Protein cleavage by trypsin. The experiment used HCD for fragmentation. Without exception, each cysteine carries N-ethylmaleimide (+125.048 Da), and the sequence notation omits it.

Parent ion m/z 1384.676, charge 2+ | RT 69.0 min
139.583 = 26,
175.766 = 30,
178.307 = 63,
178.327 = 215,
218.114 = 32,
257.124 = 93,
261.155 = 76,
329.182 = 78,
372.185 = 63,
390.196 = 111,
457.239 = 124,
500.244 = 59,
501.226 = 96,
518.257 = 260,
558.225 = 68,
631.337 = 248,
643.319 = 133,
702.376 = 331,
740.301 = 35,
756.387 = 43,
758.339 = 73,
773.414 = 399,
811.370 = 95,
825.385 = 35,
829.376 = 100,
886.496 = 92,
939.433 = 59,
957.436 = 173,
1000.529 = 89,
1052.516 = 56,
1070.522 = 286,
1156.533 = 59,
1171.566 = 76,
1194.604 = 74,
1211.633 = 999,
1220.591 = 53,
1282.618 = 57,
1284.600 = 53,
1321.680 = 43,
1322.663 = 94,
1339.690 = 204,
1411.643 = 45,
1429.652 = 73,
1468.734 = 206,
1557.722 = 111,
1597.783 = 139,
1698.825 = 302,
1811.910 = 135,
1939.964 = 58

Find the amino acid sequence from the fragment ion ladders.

Neutral precursor mass: 2767.337 Da, from m/z 1384.676 at charge 2+.

y ladder as read from the C-terminus, with water plus a proton (19.018) as the base:
y2 261.155: +242.137 = maybe E + L/I, or K + N; order not shown
y3 390.196: +129.041 = E
y4 518.257: +128.061 = Q
y5 631.337: +113.080 = L/I
y6 702.376: +71.039 = A
y7 773.414: +71.038 = A
y8 886.496: +113.082 = L/I
y9 1000.529: +114.033 = N
y11 1211.633: +211.104 = maybe N + P; order not shown
y12 1339.690: +128.057 = Q
y13 1468.734: +129.044 = E
y14 1597.783: +129.049 = E
y15 1698.825: +101.042 = T
y16 1811.910: +113.085 = L/I
y17 1939.964: +128.054 = Q
Subtract the last y ion from the whole peptide (MH+): 828.38 = a gap of unknown composition

b ladder as read from the N-terminus, with a proton (1.007) as the base:
b? 329.182: +328.175 = a gap of unknown composition
b? 457.239: +128.057 = Q
b? 643.319: +186.080 = W
b? 758.339: +115.020 = D
b? 829.376: +71.037 = A
b? 957.436: +128.060 = Q
b? 1070.522: +113.086 = L/I
b? 1171.566: +101.044 = T
b? 1429.652: +258.086 = possibly E + E
b? 1557.722: +128.070 = Q

Partial sequence: [328.175]QWDAQLTEEQ[211.104]NLAALQE[242.137]. Mass does not tell L from I, so L stands for either.

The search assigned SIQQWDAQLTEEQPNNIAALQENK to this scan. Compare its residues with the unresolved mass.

SIQ accounts for the 328.175 gap (calc. 328.175).
PN accounts for the 211.104 gap (calc. 211.096).
NK accounts for the 242.137 gap (calc. 242.138).
Whole peptide: calculated 2767.341 Da, measured 2767.337.

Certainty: 99%
Fragment matches: [(1211.633, "y11"), (773.414, "y7"), (702.376, "y6"), (1698.825, "y15"), (1070.522, "b9"), (518.257, "y4"), (631.337, "y5"), (1468.734, "y13"), (1339.690, "y12"), (957.436, "b8"), (1597.783, "y14"), (1811.910, "y16"), (643.319, "b5"), (457.239, "b4"), (390.196, "y3"), (1557.722, "b13"), (829.376, "b7"), (501.226, "y4-NH3"), (811.370, "b7-H2O"), (1322.663, "y12-NH3"), (257.124, "int(QQ)"), (886.496, "y8"), (1000.529, "y9"), (329.182, "b3"), (261.155, "y2"), (1171.566, "b10"), (1194.604, "y11-NH3"), (758.339, "b6"), (1429.652, "b12"), (558.225, "int(QQWD)"), (372.185, "y3-H2O"), (939.433, "b8-H2O"), (500.244, "y4-H2O"), (1939.964, "y17"), (1282.618, "b11-H2O"), (1052.516, "b9-H2O"), (1220.591, "y21^2+"), (1284.600, "y22^2+"), (1411.643, "b12-H2O"), (756.387, "y7-NH3"), (1321.680, "y12-H2O")]